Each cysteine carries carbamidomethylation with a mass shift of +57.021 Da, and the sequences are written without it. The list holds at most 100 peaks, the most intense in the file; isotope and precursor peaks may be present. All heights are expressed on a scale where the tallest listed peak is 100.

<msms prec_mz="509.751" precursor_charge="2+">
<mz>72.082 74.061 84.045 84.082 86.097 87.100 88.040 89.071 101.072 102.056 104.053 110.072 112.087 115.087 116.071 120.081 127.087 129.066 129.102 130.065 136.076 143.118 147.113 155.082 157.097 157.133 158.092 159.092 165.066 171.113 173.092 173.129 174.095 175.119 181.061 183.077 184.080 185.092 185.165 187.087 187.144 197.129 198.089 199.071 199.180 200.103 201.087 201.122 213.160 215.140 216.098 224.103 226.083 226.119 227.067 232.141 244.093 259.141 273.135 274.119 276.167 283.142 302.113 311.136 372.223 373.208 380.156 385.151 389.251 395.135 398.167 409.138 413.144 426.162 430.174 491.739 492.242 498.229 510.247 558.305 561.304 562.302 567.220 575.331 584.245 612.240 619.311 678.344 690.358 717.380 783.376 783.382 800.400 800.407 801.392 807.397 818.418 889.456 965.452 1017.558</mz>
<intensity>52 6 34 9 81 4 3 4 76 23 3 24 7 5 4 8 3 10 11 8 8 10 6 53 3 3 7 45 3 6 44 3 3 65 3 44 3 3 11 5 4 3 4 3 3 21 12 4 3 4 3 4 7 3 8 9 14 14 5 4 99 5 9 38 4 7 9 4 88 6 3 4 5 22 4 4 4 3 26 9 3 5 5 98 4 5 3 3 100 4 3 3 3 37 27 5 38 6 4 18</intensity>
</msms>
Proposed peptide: EAQDWITR (99%)
Monoisotopic mass: 1017.4880 Da; Backbone bonds with an ion: 7 of 7; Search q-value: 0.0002; Protein's organism: Streptomyces rimosus
Ion assignments: 690.36: y5; 276.17: y2; 575.33: y4; 389.25: y3; 86.10: immonium L/I; 101.07: immonium Q; 175.12: y1; 159.09: immonium W; 173.09: a2; 183.08: b2-H2O; 818.42: y6; 311.14: b3-H2O; 800.41: y6-H2O; 84.05: immonium E-H2O; 801.39: y6-NH3; 102.06: a1; 426.16: b4-H2O; 200.10: AQ internal; 259.14: y2-NH3; 244.09: QD internal; 201.09: b2; 302.11: DW internal; 558.31: y4-NH3; 158.09: y1-NH3; 112.09: immonium R-NH3; 74.06: immonium T; 889.46: y7; 612.24: b5-H2O; 430.17: QDW internal; 372.22: y3-NH3; 274.12: DW-CO internal; 187.14: IT-CO internal; 215.14: IT internal; 87.10: immonium L/I isotope; 174.10: a2 isotope; 184.08: b2-H2O isotope; 197.13: IT-H2O internal; 88.04: immonium D; 216.10: QD-CO internal

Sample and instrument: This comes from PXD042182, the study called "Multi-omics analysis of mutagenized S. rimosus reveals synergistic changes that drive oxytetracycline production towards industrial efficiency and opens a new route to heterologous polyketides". Sample source (organism): Streptomyces rimosus subsp. rimosus. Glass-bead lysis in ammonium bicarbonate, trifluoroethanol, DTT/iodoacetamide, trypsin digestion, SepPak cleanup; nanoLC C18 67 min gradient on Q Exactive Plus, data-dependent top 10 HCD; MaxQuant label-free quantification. Sample conditions: material: cells. Cleavage enzyme: trypsin. Processing: isotope clusters collapsed and converted to charge 1; other peaks left as measured.